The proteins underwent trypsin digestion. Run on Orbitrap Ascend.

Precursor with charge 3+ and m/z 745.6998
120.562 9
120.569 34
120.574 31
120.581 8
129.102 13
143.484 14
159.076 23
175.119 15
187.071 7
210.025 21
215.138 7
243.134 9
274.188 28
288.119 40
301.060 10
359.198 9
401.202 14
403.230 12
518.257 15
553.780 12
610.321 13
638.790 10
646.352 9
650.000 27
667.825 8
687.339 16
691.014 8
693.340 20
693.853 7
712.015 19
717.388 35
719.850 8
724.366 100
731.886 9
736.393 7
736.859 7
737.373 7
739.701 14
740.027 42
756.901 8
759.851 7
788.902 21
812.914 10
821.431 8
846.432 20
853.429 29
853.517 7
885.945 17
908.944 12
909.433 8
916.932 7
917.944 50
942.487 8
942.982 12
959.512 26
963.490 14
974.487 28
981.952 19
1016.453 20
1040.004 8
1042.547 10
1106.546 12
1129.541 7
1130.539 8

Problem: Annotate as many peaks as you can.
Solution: 724.366 (parent-CH4SO+++), 917.944 (y15++), 740.027 (parent-NH3+++), 288.119 (b3), 717.388 (y6), 853.429 (y14++), 274.188 (y2), 974.487 (y16++), 959.512 (y8), 159.076 (b2), 788.902 (y13++), 846.432 (y7), 1016.453 (b9), 712.015 (y18+++), 885.945 (y15-CH4SO++), 175.119 (y1), 518.257 (y4), 401.202 (b4), 739.701 (parent-H2O+++), 610.321 (y10++), 403.230 (y3), 1106.546 (y9), 553.780 (y9++), 908.944 (y15-H2O++), 638.790 (b11++), 1042.547 (y9-CH4SO), 243.134 (int(EL)), 646.352 (y5), 731.886 (y12++), 359.198 (y6++), 756.901 (y13-CH4SO++), 1130.539 (b10 M+1), 942.487 (y8-NH3), 821.431 (y14-CH4SO++), 909.433 (y15-NH3++), 187.071 (int(GE)), 759.851 (b13++), 916.932 (b16++), 1129.541 (b10), 215.138 (int(EL-CO))

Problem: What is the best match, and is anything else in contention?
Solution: TGELEENKDIM(ox)LEAKDEVR
Conf.: very high